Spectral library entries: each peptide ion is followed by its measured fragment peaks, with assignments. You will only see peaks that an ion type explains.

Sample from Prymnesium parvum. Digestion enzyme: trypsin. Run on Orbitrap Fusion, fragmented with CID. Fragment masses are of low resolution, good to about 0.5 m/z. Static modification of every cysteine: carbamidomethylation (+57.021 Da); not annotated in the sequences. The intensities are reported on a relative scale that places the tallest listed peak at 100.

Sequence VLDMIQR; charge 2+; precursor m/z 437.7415
175.2 5 y1+
185.3 37 a2+
213.2 42 b2+
303.2 10 y2+
328.2 12 b3+
416.3 11 y3+
417.3 3 y3+ M+1
428.7 5 prec-H2O++
459.2 4 b4+
547.4 9 y4+
548.3 4 y4+ M+1
572.3 5 b5+
573.3 2 b5+ M+1
662.4 100 y5+
663.3 44 y5+ M+1
700.4 4 b6+
701.4 2 b6+ M+1
775.5 5 y6+
776.4 3 y6+ M+1
Match confidence: firm

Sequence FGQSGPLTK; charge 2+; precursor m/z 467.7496
147.1 5 y1+
205.2 14 b2+
248.2 14 y2+
305.2 8 a3+
333.2 30 b3+
365.7 27 y7++
402.3 7 b4-H2O+
420.2 17 b4+
458.2 7 y4+
458.7 100 prec-H2O++
515.3 34 y5+
516.3 9 y5+ M+1
602.4 65 y6+
603.4 21 y6+ M+1
687.4 5 b7+
730.4 16 y7+
731.4 7 y7+ M+1
787.5 14 y8+
788.5 14 b8+
789.4 5 b8+ M+1
Match confidence: firm

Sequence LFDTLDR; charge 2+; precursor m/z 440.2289
175.1 3 y1+
233.2 46 a2+
261.1 39 b2+
290.1 4 y2+
376.2 12 b3+
403.4 6 y3+
431.2 26 prec-H2O++
477.2 5 b4+
504.4 14 y4+
590.3 2 b5+
619.3 100 y5+
766.4 9 y6+
Match confidence: firm